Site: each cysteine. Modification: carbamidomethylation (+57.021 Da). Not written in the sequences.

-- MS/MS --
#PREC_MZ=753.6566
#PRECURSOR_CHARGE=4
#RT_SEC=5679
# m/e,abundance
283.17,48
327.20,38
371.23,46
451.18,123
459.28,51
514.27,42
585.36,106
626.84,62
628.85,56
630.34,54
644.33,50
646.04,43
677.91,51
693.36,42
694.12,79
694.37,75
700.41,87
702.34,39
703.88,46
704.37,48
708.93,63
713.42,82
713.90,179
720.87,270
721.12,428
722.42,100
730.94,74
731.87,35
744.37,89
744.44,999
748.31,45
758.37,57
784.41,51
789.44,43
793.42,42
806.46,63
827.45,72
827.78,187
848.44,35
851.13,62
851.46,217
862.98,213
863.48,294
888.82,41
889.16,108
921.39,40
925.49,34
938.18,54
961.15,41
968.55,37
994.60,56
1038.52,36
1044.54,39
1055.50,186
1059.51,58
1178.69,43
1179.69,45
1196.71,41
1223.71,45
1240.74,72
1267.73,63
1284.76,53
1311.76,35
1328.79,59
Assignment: EAFLADSKTNPINIAGLVLPHIHIGHAY
Certainty: 90%
Modified residues: none
Bonds covered: 7 of 27
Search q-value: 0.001
Protein match: FAS1 domain-containing protein (CHLRE_06g278170v5, A0A2K3DP33)
Organism: Chlamydomonas reinhardtii
Measured neutral mass: 3010.597 Da
Fragment ions:
1044.54: y9
628.85: y11^2
713.90: y13^2
862.98: y16^2
827.45: y23^3
851.13: y24^3
888.82: y25^3
644.33: b12^2
793.42: b15^2
514.27: b5-18
1059.51: b10-18
784.41: b15-18^2
827.78: y23^3+i
863.48: y16^2+i
889.16: y25^3+i

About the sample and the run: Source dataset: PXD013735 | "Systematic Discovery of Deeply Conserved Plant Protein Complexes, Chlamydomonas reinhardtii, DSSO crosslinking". organism=Chlamydomonas reinhardtii. Proteolysis was carried out with chymotrypsin. Instrument and fragmentation method: Orbitrap Fusion Lumos, CID.